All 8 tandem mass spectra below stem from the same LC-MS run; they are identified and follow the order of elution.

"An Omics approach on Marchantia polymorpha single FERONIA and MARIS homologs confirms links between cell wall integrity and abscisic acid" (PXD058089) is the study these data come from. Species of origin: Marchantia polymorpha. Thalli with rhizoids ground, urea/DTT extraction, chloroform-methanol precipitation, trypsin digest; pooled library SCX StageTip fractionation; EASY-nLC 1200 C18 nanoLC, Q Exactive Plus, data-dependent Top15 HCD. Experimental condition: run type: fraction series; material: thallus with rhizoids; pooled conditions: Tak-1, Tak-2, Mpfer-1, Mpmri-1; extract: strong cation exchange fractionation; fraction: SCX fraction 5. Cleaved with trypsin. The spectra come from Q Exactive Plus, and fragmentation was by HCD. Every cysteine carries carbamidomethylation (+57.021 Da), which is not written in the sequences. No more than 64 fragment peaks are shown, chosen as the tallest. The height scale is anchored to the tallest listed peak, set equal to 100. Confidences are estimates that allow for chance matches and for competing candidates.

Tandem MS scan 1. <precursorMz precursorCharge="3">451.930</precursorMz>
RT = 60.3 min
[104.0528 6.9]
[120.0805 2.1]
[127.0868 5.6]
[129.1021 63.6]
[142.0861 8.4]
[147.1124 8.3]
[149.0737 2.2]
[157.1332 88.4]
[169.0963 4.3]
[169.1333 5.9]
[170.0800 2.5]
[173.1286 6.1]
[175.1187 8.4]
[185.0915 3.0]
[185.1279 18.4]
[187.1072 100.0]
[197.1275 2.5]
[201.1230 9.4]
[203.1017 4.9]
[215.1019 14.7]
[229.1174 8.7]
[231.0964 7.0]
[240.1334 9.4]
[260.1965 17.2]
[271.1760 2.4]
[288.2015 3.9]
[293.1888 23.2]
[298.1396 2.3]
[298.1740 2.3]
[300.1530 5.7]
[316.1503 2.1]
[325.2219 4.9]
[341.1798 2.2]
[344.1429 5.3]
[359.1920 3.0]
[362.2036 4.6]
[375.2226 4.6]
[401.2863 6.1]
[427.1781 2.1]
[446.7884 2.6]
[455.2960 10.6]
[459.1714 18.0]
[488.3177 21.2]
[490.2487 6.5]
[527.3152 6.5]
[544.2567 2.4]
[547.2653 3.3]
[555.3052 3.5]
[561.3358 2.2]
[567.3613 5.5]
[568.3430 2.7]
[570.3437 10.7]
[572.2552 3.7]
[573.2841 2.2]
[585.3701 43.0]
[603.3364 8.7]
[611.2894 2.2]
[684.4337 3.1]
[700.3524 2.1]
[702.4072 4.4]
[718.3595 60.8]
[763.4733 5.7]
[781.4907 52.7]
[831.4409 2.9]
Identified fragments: {"y1 +R": 175.12, "y2 +L": 288.20, "y3 +L": 401.29, "y4 +S": 488.32, "y5 +P": 585.37, "y5^2": 293.19, "y6 +V": 684.43, "y7 +P": 781.49, "y8^2 +K": 455.30, "y10^2 +TE": 570.34, "b2 +DV": 215.10, "b3 +T": 316.15, "b5 +EK": 573.28, "y2-NH3": 271.18, "y5-H2O": 567.36, "y5-NH3": 568.34, "y7-H2O": 763.47, "y10-H2O^2": 561.34, "b3-H2O": 298.14, "b4-H2O": 427.18, "a2": 187.11, "int(PV-CO)": 169.13, "int(VT-CO)": 173.13, "int(PS)": 185.09, "int(PV)": 197.13, "int(VT)": 201.12, "int(TE-CO)": 203.10, "int(TE)": 231.10, "int(PSL)": 298.17, "int(KPV)": 325.22, "int(TEK-H2O)": 341.18, "int(TEK)": 359.19}
Sequence: DVTEKPVPSLLR
How sure: very high
Explained intensity: 49% | Bond coverage: 10 of 11 | Protein's organism: Marchantia polymorpha
Further peaks fit a co-eluting peptide: AIDLDDIK, charge 2, m/z 451.75; its peaks: y1 147.11, b2 185.13, y2 260.20, b3 300.15, y3 375.22, y4 490.25, y5 603.34, y6 718.36, y7 831.44

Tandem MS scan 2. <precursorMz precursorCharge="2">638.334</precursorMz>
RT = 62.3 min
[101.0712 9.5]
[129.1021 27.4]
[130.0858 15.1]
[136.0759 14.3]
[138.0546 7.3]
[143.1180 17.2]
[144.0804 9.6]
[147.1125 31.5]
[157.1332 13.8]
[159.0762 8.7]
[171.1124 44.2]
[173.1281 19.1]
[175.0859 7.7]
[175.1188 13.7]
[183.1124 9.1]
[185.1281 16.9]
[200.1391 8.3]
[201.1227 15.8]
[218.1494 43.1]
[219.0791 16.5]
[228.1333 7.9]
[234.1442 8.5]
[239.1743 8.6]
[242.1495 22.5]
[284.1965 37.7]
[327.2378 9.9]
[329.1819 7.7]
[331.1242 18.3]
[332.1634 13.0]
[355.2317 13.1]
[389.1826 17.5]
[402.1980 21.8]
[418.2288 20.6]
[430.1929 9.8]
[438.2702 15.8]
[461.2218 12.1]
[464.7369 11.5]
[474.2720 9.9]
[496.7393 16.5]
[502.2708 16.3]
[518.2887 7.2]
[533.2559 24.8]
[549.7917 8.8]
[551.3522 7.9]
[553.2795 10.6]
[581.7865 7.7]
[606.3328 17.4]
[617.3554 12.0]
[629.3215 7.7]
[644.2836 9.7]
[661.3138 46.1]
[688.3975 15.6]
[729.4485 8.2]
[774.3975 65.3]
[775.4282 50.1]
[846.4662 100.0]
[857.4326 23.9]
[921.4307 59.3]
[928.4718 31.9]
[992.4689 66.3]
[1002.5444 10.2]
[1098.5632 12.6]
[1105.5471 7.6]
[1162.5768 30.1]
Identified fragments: {"y1 +K": 147.11, "y2 +A": 218.15, "y4 +AE": 418.23, "y5 +D": 533.26, "y6 +Q": 661.31, "y7 +I": 774.40, "y8 +M(ox)": 921.43, "y8^2": 461.22, "y9 +A": 992.47, "y9^2": 496.74, "y10 +L": 1105.55, "y10^2": 553.28, "y11 +G": 1162.58, "y11^2": 581.79, "b2 +IG": 171.11, "b3 +L": 284.20, "b4 +A": 355.23, "b5 +M(ox)": 502.27, "y1-H2O": 129.10, "y1-NH3": 130.09, "y2-H2O": 200.14, "y2-NH3": 201.12, "y3-H2O": 329.18, "y6-NH3": 644.28, "y8-CH4SO": 857.43, "y9-CH4SO": 928.47, "y9-CH4SO^2": 464.74, "y11-CH4SO^2": 549.79, "b5-CH4SO": 438.27, "b6-CH4SO": 551.35, "a2": 143.12, "a4": 327.24, "a5": 474.27, "precursor-CH4SO^2": 606.33, "precursor-H2O^2": 629.32, "int(LA-CO)": 157.13, "int(LA)": 185.13, "int(AM(ox))": 219.08, "int(IQ)": 242.15, "int(LAM(ox))": 332.16, "int(M(ox)IQ)": 389.18, "Imm-Q": 101.07}
Sequence: IGLAM(ox)IQDAEAK
How sure: very high
Explained intensity: 70% | Bond coverage: 10 of 11 | Protein's organism: Marchantia polymorpha

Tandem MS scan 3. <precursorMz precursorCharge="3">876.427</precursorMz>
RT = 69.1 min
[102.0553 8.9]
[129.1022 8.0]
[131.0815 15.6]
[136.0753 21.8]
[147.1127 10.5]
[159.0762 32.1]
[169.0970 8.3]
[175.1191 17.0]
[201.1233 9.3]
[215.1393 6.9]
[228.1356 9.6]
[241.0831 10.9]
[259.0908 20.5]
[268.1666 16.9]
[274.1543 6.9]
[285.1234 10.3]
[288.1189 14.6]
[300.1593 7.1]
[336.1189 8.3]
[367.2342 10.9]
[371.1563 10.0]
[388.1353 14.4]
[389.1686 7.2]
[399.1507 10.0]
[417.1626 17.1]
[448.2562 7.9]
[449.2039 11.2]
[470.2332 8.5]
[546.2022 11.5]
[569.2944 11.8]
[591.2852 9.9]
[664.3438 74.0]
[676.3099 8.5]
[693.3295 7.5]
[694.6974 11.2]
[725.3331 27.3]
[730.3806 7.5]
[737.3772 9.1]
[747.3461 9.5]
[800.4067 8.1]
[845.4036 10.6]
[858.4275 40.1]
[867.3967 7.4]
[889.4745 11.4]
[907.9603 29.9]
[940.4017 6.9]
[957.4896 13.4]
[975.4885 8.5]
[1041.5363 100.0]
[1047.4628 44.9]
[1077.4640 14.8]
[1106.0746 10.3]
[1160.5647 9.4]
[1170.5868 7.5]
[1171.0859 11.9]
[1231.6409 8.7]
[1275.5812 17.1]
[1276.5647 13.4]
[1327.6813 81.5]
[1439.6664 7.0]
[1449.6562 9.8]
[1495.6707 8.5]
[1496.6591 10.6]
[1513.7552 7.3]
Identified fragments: {"y1 +K": 147.11, "y12": 1327.68, "y12^2": 664.34, "y16^2": 858.43, "y17^2 +V": 907.96, "y18^2 +V": 957.49, "y20^2 +PA": 1041.54, "y21^2 +E": 1106.07, "y22^2 +E": 1170.59, "b2 +SA": 159.08, "b3 +E": 288.12, "b4 +E": 417.16, "b5 +E": 546.20, "y1-H2O": 129.10, "b4-H2O": 399.15, "a2": 131.08, "a4": 389.17, "int(PA)": 169.10, "int(EE-H2O)": 241.08, "int(EE)": 259.09, "int(PAV)": 268.17, "int(PAVV)": 367.23, "int(EEE)": 388.14, "int(PAVVSD)": 569.29, "Imm-E": 102.06, "y22^2 13C": 1171.09}
Sequence: SAEEEPAVVSDSVPPTTEAARDEIK
How sure: high
Explained intensity: 58% | Bond coverage: 9 of 24 | Protein's organism: Marchantia polymorpha

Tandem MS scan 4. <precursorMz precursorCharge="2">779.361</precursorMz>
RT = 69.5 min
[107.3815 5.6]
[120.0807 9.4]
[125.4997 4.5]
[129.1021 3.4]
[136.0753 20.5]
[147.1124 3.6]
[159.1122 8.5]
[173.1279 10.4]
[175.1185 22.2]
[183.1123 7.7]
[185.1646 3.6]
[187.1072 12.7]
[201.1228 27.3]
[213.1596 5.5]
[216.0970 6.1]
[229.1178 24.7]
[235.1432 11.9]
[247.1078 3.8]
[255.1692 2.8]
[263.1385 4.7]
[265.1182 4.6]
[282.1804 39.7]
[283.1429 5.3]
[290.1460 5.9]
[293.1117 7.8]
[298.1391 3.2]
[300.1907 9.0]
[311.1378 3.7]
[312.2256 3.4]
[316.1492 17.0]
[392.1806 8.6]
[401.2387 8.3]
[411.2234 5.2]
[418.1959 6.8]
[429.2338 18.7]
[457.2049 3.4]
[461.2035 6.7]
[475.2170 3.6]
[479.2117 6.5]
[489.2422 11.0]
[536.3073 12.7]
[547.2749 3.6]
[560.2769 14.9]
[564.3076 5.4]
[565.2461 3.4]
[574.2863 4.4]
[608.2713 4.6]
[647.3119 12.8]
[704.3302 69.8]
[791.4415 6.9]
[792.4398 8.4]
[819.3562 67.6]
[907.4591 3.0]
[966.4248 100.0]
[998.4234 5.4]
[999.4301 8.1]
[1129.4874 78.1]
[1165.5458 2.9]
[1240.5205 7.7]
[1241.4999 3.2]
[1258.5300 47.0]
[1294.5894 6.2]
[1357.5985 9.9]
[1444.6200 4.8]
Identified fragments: {"y1 +R": 175.12, "y2 +D": 290.15, "y4 +AQ": 489.24, "y5 +A": 560.28, "y6 +S": 647.31, "y7 +G": 704.33, "y8 +D": 819.36, "y9 +F": 966.42, "y10 +Y": 1129.49, "y10^2": 565.25, "y11 +E": 1258.53, "y12 +V": 1357.60, "y13 +S": 1444.62, "b2 +LS": 201.12, "b3 +V": 300.19, "b4 +E": 429.23, "y11-H2O": 1240.52, "y11-NH3": 1241.50, "b2-H2O": 183.11, "b3-H2O": 282.18, "b4-H2O": 411.22, "b5-H2O": 574.29, "a2": 173.13, "a4": 401.24, "int(SV-CO)": 159.11, "int(SV)": 187.11, "int(GSA)": 216.10, "int(VE)": 229.12, "int(EY-CO)": 265.12, "int(YF-CO)": 283.14, "int(EY)": 293.11, "int(SVE-H2O)": 298.14, "int(YF)": 311.14, "int(SVE)": 316.15, "int(VEY)": 392.18, "int(SVEY)": 479.21, "Imm-F": 120.08, "Imm-Y": 136.08}
Sequence: LSVEYFDGSAAQDR
How sure: very high
Explained intensity: 84% | Bond coverage: 12 of 13 | Protein's organism: Marchantia polymorpha

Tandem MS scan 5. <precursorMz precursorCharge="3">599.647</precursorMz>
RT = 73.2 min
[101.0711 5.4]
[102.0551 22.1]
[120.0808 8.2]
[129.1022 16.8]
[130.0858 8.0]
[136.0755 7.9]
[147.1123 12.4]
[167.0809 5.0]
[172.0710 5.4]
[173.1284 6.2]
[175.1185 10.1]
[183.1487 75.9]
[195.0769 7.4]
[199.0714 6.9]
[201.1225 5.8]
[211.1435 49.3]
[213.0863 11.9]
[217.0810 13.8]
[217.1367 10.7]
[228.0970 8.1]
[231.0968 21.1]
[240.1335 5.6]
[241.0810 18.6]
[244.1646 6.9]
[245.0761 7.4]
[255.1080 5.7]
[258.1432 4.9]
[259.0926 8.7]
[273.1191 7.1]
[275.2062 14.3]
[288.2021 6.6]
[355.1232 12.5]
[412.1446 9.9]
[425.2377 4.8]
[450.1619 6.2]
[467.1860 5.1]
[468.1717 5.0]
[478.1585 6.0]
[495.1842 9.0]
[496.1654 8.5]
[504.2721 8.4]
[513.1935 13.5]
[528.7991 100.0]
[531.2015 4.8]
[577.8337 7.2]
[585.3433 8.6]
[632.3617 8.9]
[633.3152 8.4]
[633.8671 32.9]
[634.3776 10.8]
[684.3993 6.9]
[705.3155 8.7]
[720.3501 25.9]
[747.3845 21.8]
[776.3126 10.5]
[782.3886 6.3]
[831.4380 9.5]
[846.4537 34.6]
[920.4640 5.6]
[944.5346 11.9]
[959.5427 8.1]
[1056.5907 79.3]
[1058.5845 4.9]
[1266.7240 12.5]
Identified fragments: {"y1 +K": 147.11, "y2 +K": 275.21, "y5 +EVE": 632.36, "y6 +D": 747.38, "y7 +V": 846.45, "y8 +I": 959.54, "y9 +P": 1056.59, "y9^2": 528.80, "y10^2 +L": 585.34, "y11 +P": 1266.72, "y11^2": 633.87, "y12^2 +T": 684.40, "b2 +EE": 259.09, "b5 +NGT": 531.20, "y1-H2O": 129.10, "y1-NH3": 130.09, "b2-H2O": 241.08, "b3-H2O": 355.12, "b4-H2O": 412.14, "b5-H2O": 513.19, "a1": 102.06, "a2": 231.10, "int(NG)": 172.07, "int(PL-CO)": 183.15, "int(PL)": 211.14, "int(DE-CO)": 217.08, "int(EK-H2O)": 240.13, "int(DE)": 245.08, "int(NGT-H2O)": 255.11, "int(EK)": 258.14, "int(NGT)": 273.12, "int(PIVD)": 425.24}
Sequence: EENGTPLPIVDEVEKK
How sure: very high
Explained intensity: 71% | Bond coverage: 11 of 15 | Protein's organism: Marchantia polymorpha

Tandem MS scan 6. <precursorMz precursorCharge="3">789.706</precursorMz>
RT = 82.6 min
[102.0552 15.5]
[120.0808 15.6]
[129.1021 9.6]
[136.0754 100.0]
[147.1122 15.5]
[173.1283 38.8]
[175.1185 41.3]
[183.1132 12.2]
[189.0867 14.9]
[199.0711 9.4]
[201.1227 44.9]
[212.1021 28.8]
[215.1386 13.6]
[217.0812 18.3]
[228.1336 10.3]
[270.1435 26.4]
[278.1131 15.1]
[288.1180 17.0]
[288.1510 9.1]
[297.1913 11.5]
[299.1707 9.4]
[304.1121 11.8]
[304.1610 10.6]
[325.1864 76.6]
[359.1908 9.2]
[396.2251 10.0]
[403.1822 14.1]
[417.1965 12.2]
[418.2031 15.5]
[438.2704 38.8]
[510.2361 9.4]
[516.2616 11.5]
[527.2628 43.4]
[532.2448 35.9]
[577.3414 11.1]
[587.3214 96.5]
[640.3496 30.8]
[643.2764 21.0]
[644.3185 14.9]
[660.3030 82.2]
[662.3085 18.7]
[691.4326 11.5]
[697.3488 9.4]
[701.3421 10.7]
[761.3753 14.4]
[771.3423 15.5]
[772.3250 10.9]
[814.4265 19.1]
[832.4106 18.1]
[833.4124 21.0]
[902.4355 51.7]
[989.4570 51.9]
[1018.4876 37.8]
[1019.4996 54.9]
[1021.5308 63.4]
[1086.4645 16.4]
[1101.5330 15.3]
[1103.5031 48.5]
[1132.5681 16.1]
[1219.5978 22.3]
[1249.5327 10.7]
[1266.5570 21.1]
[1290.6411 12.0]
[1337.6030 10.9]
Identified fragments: {"y1 +R": 175.12, "y2 +E": 304.16, "y3 +N": 418.20, "y4 +N": 532.24, "y5 +Q": 660.30, "y7 +LE": 902.44, "y8 +S": 989.46, "y9 +N": 1103.50, "y10 +Y": 1266.56, "y11 +A": 1337.60, "b2 +VT": 201.12, "b3 +S": 288.15, "b4 +D": 403.18, "b5 +L": 516.26, "b6 +Q": 644.32, "b7 +G": 701.34, "b8 +L": 814.43, "b11 +SEA": 1101.53, "y5-NH3": 643.28, "y6-H2O": 771.34, "y6-NH3": 772.33, "y9-NH3": 1086.46, "y10-NH3": 1249.53, "b2-H2O": 183.11, "b3-H2O": 270.14, "a2": 173.13, "int(SE-H2O)": 199.07, "int(SE)": 217.08, "int(YN)": 278.11, "int(SEA)": 288.12, "int(LQG)": 299.17, "int(TSD)": 304.11, "int(TSDL)": 417.20, "Imm-E": 102.06, "Imm-Y": 136.08}
Sequence: VTSDLQGLSEAYNSLEQNNER
How sure: very high
Explained intensity: 54% | Bond coverage: 17 of 20
Further peaks fit a co-eluting peptide: TSVASIWAVGDVTDR, charge 2, m/z 788.90; its peaks: b2 189.09, b4 359.19, y6 662.31, y7 761.38, y8 832.41, y9 1018.49

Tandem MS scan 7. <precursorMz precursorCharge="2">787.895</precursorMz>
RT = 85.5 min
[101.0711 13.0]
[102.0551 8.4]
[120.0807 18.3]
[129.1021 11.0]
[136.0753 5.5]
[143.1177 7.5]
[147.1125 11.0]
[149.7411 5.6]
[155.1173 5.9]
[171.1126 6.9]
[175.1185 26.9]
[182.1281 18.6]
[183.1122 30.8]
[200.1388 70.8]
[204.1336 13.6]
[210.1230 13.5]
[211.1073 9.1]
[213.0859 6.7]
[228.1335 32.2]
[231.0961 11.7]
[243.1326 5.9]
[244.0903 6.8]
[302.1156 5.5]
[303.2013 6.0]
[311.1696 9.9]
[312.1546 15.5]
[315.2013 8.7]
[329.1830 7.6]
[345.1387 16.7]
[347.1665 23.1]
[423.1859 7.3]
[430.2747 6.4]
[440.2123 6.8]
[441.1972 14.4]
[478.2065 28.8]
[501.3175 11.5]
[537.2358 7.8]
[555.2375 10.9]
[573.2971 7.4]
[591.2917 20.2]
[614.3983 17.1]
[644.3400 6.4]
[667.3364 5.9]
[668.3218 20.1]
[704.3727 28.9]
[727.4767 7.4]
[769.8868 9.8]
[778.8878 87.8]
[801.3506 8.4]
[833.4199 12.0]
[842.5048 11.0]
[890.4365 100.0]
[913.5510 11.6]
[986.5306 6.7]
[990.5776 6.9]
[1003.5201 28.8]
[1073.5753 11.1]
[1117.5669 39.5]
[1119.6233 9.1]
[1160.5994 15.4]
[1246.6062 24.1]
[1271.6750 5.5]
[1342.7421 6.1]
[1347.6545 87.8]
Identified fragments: {"y1 +R": 175.12, "y3 +GD": 347.17, "y4 +M": 478.21, "y5 +L": 591.29, "y6 +L": 704.37, "y7 +E": 833.42, "y8 +G": 890.44, "y9 +L": 1003.52, "y10 +N": 1117.57, "y11 +E": 1246.61, "y12 +T": 1347.65, "b2 +QV": 228.13, "b3 +T": 329.18, "b2-H2O": 210.12, "b2-NH3": 211.11, "b3-H2O": 311.17, "b3-NH3": 312.15, "b4-H2O": 440.21, "b4-NH3": 441.20, "b5-NH3": 555.24, "b6-H2O": 667.34, "b6-NH3": 668.32, "a1": 101.07, "a2": 200.14, "precursor-H2O^2": 778.89, "int(LG-CO)": 143.12, "int(LG)": 171.11, "int(TE-H2O)": 213.09, "int(TE)": 231.10, "int(EL)": 243.13, "int(EN)": 244.09, "int(TEN)": 345.14, "Imm-E": 102.06}
Sequence: QVTENLGELLMGDR
How sure: very high
Explained intensity: 72% | Bond coverage: 11 of 13

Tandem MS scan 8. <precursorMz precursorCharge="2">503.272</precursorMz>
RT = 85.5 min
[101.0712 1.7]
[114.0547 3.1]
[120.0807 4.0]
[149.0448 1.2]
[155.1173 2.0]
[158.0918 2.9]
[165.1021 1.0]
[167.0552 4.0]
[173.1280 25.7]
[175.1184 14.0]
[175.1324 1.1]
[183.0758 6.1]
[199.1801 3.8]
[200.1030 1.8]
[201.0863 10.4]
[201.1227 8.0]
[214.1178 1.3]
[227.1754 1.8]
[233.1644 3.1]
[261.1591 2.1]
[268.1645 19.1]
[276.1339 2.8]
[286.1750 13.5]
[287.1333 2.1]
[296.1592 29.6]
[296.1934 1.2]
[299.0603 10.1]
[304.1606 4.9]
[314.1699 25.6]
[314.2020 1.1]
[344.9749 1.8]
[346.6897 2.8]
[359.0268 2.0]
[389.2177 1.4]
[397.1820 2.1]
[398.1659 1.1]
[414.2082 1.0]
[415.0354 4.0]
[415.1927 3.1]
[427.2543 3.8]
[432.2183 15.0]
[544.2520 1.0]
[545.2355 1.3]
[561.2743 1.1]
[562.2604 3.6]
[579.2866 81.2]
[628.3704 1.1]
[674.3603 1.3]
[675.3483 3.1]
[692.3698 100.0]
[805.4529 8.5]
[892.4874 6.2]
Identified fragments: {"y1 +R": 175.12, "y2 +E": 304.16, "y3 +Q": 432.22, "y4 +F": 579.29, "y5 +L": 692.37, "y5^2": 346.69, "y6 +I": 805.45, "y7 +S": 892.49, "b1 +(ac)-A": 114.05, "b2 +S": 201.09, "b3 +I": 314.17, "b4 +L": 427.25, "y1-NH3": 158.09, "y2-NH3": 287.13, "y3-H2O": 414.21, "y3-NH3": 415.19, "y4-H2O": 561.27, "y4-NH3": 562.26, "y5-H2O": 674.36, "y5-NH3": 675.35, "b2-H2O": 183.08, "b3-H2O": 296.16, "a3": 286.18, "int(SI-CO)": 173.13, "int(IL-CO)": 199.18, "int(SI)": 201.12, "int(IL)": 227.18, "int(LF-CO)": 233.16, "int(LF)": 261.16, "int(FQ)": 276.13, "int(LFQ)": 389.22, "Imm-Q": 101.07, "Imm-F": 120.08}
Sequence: (ac)-ASILFQER
How sure: very high
Explained intensity: 87% | Bond coverage: 7 of 7 | Protein's organism: Marchantia polymorpha